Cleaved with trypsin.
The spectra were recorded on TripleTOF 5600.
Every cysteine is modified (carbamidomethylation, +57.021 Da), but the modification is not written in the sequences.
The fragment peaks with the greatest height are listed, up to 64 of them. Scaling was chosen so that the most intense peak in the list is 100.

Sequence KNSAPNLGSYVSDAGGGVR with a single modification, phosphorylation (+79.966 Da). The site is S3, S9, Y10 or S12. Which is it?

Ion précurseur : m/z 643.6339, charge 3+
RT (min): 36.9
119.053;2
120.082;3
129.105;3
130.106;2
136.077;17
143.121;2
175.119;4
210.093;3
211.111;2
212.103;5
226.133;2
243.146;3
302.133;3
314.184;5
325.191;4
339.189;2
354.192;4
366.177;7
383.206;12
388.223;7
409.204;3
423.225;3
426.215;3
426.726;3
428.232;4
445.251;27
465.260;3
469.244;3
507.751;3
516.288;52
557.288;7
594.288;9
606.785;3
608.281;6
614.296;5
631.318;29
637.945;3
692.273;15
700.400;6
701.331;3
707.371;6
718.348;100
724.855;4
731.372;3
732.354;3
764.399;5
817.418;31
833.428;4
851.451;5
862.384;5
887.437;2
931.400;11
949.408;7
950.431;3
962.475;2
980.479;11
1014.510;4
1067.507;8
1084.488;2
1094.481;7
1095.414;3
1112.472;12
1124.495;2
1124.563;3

The fragment evidence, b(6) at 692.273, b(8) at 862.384 and y(11) at 1067.507, agrees with S3 but not with S9. When tested against b(6) at 692.273, y(10) at 980.479 and y(11) at 1067.507, the placement at S3 holds and the placement at Y10 does not. For b(6) at 692.273, y(8) at 718.348 and y(9) at 817.418, S3 gives a match and placement on S12 gives none. Site assignment: S3 (KNS[+79.9663]APNLGSYVSDAGGGVR).

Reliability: firm, 99%
Annotation:
m/z 136.077: immonium Y
m/z 175.119: y(1)
m/z 212.103: int. PN
m/z 243.146: b(2)
m/z 302.133: int. VSD
m/z 314.184: y(3)-NH3
m/z 354.192: b(7)-H3PO4(2+)
m/z 383.206: b(4)-H3PO4
m/z 388.223: y(4)
m/z 409.204: y(9)(2+)
m/z 426.215: b(9)-H3PO4(2+)
m/z 428.232: y(5)-NH3
m/z 445.251: y(5)
m/z 507.751: b(10)-H3PO4(2+)
m/z 516.288: y(6)
m/z 557.288: b(11)-H3PO4(2+)
m/z 594.288: b(6)-H3PO4
m/z 614.296: y(7)-NH3
m/z 631.318: y(7)
m/z 692.273: b(6)
m/z 701.331: y(8)-NH3
m/z 707.371: b(7)-H3PO4
m/z 718.348: y(8)
m/z 724.855: y(15)(2+)
m/z 764.399: b(8)-H3PO4
m/z 817.418: y(9)
m/z 851.451: b(9)-H3PO4
m/z 862.384: b(8)
m/z 931.400: b(9)-H2O
m/z 949.408: b(9)
m/z 962.475: y(10)-H2O
m/z 980.479: y(10)
m/z 1014.510: b(10)-H3PO4
m/z 1067.507: y(11)
m/z 1084.488: a(10)
m/z 1094.481: b(10)-H2O
m/z 1112.472: b(10)